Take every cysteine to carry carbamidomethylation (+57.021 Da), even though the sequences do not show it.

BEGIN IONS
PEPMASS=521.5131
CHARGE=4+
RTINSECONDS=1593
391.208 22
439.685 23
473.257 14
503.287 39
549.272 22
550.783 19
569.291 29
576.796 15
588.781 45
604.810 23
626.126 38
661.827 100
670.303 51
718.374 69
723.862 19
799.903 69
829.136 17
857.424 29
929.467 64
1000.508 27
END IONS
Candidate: EQINYINAHATSTHAGDIK
ID confidence: 90%
Modifications: none
Chemical formula: C89H139N27O31
Calculated monoisotopic mass: 2082.0130 Da
Explained intensity: 61%
Cleavages seen: 8 of 18
Measured neutral mass: 2082.023 Da
Order not fixed by the main ion series: E1-N4, T11-H14, A15-K19
Fragment annotation: y5 at 503.287 | y11++ at 569.291 | y12++ at 604.810 | y13++ at 661.827 | y14++ at 718.374 | y15++ at 799.903 | b7-H2O at 857.424 | y9 at 929.467 | y10 at 1000.508

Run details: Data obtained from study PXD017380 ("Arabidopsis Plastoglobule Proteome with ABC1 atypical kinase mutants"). Source organism: Arabidopsis thaliana. Sample details: strain: Col-0; time: 2.5 weeks growth; medium: soil, 16 hour photoperiod. The protein sample was treated with trypsin for digestion. Spectra were acquired on Q Exactive.